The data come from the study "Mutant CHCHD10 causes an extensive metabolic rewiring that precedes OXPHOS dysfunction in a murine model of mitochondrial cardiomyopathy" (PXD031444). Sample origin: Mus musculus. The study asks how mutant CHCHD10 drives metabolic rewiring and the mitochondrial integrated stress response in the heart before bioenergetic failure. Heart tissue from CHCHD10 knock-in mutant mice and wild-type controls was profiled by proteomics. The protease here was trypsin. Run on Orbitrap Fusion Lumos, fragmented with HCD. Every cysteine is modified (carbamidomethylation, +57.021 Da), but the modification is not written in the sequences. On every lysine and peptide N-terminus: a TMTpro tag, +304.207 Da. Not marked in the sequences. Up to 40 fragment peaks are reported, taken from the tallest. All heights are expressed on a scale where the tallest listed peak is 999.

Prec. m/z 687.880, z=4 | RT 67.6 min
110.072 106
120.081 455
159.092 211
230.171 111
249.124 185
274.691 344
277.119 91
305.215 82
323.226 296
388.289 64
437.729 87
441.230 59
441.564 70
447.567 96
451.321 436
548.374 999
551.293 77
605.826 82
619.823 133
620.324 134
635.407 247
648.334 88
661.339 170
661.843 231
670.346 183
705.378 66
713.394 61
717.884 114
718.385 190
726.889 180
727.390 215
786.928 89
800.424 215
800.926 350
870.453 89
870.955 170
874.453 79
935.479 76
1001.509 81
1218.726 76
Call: FNGGGHINHTIFWTNLSPK (prob. 0.99)
Formula: C115[13C]14H192N30[15N]4O32 | Matched intensity: 75% | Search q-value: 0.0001 | Taxon: Mus musculus | Measured neutral mass: 2747.491 Da
Peak labels: immonium H at 110.07, immonium F at 120.08, immonium W at 159.09, y2^2 at 274.69, whole tag at 305.22, b6^2 at 437.73, y1 at 451.32, y2 at 548.37, b8^2 at 551.29, b9^2 at 619.82, b9^2 iso1 at 620.32, y3 at 635.41, b10-18^2 at 661.34, b10-18^2 iso1 at 661.84, b10^2 at 670.35, b11-18^2 at 717.88, b11-18^2 iso1 at 718.39, b11^2 at 726.89, b11^2 iso1 at 727.39, b12^2 at 800.42, b12^2 iso1 at 800.93, b6 at 874.45, b14-17^2 at 935.48